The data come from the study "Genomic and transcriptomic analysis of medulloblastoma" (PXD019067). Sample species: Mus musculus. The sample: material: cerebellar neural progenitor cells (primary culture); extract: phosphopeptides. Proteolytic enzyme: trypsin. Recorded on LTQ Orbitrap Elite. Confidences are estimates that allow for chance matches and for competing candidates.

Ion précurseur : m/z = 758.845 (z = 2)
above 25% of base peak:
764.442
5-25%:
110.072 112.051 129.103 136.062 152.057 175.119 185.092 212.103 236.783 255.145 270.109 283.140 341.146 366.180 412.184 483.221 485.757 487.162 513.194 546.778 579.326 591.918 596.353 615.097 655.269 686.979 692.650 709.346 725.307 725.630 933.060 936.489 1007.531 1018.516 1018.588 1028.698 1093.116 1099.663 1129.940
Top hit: AAS[Phospho]AEAGDPAPPGAVR
Probability: 90%
Modifications: phosphorylation on S3 | Theoretical neutral mass: 1515.6719 Da | Share of listed intensity explained: 55% | Cleavages seen: 5 of 15 | Species: Mus musculus | Residues whose order the peaks leave open: A1-E5, G7-D8, P9-A10, P11-V15
Fragment annotation:
y1+	175.119
b3-H3PO4+	212.103
internal GDP	270.109
b4-H3PO4+	283.140
internal AGDP	341.146
b5-H3PO4+	412.184
b6-H3PO4+	483.221
y6-NH3+	579.326
y6+	596.353
b8-H3PO4+	655.269
y8+	764.442
y10+	936.489
y11+	1007.531